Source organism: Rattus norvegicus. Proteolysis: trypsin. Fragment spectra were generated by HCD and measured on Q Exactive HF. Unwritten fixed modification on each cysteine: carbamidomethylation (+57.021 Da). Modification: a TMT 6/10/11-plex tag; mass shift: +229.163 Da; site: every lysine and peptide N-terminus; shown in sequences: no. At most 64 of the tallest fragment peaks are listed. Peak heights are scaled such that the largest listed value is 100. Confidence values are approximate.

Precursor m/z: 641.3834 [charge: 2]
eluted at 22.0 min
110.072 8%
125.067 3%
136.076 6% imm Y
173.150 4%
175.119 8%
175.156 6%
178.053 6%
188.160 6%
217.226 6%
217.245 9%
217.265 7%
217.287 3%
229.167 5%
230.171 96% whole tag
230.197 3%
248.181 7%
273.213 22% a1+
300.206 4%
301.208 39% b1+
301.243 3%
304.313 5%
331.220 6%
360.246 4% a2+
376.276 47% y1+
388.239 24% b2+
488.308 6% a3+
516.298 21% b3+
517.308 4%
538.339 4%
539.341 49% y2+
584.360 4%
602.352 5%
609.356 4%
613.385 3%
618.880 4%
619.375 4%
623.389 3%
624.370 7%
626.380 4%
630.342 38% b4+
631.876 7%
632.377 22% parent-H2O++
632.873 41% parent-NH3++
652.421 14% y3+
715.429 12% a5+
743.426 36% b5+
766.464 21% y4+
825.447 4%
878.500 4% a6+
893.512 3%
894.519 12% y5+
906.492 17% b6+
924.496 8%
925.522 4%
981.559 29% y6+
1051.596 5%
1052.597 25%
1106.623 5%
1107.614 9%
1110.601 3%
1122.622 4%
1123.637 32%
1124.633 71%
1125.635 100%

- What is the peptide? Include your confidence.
  - ASQNIYK	very strong, 99%

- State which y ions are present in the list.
  y1, y2, y3, y4, y5 and y6.

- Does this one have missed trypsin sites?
  The peptide contains none.